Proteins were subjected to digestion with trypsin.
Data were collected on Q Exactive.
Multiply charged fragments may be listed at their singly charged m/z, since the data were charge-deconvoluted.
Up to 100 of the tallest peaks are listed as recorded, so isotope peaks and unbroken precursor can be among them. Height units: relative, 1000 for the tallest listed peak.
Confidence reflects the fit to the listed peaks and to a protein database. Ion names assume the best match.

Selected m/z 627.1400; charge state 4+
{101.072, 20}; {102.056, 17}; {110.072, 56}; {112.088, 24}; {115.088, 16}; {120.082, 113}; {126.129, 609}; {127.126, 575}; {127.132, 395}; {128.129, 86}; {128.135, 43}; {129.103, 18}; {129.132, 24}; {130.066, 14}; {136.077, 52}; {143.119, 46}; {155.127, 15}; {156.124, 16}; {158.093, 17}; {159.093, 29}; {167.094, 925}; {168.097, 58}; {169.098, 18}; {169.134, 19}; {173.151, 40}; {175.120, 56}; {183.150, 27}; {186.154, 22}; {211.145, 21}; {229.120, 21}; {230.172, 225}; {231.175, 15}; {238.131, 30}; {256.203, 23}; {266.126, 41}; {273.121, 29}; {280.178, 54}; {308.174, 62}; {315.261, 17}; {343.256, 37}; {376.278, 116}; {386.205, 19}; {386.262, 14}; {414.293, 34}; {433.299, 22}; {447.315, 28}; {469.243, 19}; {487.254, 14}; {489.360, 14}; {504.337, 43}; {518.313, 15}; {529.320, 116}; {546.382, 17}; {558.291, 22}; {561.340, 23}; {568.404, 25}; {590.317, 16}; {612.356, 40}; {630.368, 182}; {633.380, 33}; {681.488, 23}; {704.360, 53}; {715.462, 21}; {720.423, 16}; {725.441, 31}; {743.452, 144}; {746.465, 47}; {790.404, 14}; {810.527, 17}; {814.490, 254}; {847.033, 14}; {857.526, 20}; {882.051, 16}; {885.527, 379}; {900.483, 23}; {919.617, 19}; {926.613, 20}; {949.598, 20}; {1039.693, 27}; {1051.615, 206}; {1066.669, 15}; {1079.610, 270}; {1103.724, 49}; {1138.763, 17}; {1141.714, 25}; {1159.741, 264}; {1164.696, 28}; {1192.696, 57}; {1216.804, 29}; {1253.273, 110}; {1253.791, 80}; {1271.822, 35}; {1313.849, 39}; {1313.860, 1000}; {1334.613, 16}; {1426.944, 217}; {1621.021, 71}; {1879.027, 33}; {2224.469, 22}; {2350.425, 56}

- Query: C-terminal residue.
  K, lysine.

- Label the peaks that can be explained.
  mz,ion
101.072,immonium Q
102.056,immonium E
110.072,immonium H
126.129,reporter
127.126,reporter
127.132,reporter
128.129,reporter
128.135,reporter
129.132,reporter
183.150,int LP-CO
211.145,int LP
230.172,intact tag
231.175,intact tag isotope
238.131,int AH[+57.0215]-CO
266.126,int AH[+57.0215]
280.178,int H[+57.0215]L-CO
308.174,int H[+57.0215]L
315.261,a1
343.256,b1
376.278,y1
414.293,b2
504.337,y2
518.313,int H[+57.0215]LPI
529.320,b3
568.404,int PIK[+229.1629]
612.356,b4-H2O
630.368,b4
633.380,y3
681.488,int LPIK[+229.1629]
715.462,a5
725.441,b5-H2O
743.452,b5
746.465,y4
810.527,int PIK[+229.1629]LE
814.490,b6
882.051,y11++
885.527,b7
1051.615,a8
1079.610,b8
1103.724,y5
1164.696,a9
1192.696,b9
1216.804,y6
1253.273,parent++
1313.860,y7
1426.944,y8
1621.021,y9

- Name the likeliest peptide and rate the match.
  [+229.1629]-LADTIAAH[+57.0215]LPIK[+229.1629]LEQK[+229.1629] - 90%